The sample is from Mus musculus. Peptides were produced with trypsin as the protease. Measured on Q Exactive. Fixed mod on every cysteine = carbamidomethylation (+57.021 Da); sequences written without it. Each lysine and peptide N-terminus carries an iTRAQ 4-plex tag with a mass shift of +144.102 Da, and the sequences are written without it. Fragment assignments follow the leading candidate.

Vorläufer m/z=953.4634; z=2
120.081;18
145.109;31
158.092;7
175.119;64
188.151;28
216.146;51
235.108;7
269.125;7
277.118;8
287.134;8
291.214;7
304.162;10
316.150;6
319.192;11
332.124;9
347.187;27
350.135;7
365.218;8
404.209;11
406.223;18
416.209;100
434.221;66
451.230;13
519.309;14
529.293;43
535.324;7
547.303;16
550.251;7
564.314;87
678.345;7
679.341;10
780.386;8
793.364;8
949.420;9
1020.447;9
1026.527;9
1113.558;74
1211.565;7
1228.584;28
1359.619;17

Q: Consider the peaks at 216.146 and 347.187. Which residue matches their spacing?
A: The distance between the peaks is 131.041, which fits the residue mass of methionine (M), 131.040.

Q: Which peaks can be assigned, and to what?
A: 120.081 imm F; 145.109 cleaved tag; 158.092 y1-NH3; 175.119 y1; 188.151 a1; 216.146 b1; 235.108 int(SF); 277.118 int(FE); 287.134 y2-NH3; 304.162 y2; 316.150 int(VTD); 319.192 a2; 332.124 int(N(deam)SF-H2O); 347.187 b2; 350.135 int(N(deam)SF); 406.223 a3; 416.209 b3-H2O; 434.221 b3; 451.230 y3; 519.309 a4; 529.293 b4-H2O; 547.303 b4; 564.314 y4; 678.345 b5; 679.341 y5; 780.386 y6; 793.364 b6; 1026.527 y8; 1113.558 y9; 1211.565 y10-NH3; 1228.584 y10; 1359.619 y11

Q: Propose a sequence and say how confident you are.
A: AMSIMN(deam)SFVTDIFER
Estimated confidence: 0.99

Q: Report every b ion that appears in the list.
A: b1, b2, b3, b4, b5 and b6.

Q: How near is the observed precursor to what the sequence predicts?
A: Using the theoretical m/z of 953.4640, one obtains an error of -0.6 ppm.

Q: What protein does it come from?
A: Histone H2B type 1-A (H2bc1, P70696), residues 60 to 74.

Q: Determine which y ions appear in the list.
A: y1, y2, y3, y4, y5, y6, y8, y9, y10 and y11.